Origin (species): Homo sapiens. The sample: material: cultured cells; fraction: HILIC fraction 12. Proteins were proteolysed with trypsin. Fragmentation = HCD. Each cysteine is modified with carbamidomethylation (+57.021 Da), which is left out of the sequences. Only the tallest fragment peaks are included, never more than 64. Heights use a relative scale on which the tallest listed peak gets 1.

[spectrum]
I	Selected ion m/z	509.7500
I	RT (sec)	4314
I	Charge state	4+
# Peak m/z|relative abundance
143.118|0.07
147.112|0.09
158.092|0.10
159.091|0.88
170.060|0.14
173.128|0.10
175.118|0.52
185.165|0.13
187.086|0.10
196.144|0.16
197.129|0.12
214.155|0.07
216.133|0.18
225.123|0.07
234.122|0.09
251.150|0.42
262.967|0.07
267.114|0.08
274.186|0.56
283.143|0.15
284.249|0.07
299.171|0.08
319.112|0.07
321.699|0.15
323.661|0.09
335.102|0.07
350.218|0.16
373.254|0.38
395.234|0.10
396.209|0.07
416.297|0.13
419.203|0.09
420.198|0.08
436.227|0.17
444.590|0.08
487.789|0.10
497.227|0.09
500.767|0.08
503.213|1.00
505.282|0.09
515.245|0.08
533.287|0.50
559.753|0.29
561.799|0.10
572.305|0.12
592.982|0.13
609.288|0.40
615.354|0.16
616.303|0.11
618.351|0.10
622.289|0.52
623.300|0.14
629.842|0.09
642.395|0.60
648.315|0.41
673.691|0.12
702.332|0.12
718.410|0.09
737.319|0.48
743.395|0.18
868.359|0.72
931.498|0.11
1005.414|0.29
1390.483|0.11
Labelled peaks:
- y1, 175.12
- y3, 436.23
- y4^2+, 283.14
- y5, 622.29
- y6, 737.32
- y7, 868.36
- y8, 1005.41
- y8^2+, 503.21
- y9^2+, 559.75
- y10^2+, 609.29
- y11^2+, 702.33
- b2, 216.13
- y1-17, 158.09
- y3-17, 419.20
- b3-18, 299.17
- b5-17, 515.25
- int. LH, 251.15
- int. VLH, 350.22
- imm(W), 159.09
Peptide: SKTTNTWVLHMDGENFR
Reliability: 90%
PTMs: none
Calculated monoisotopic mass: 2034.9582 Da
Mass error: +6.2 ppm
Bonds covered: 11 of 16
From protein: Fas apoptotic inhibitory molecule 1 (FAIM, Q9NVQ4)
Residues: 94-110
Measured neutral mass: 2034.971 Da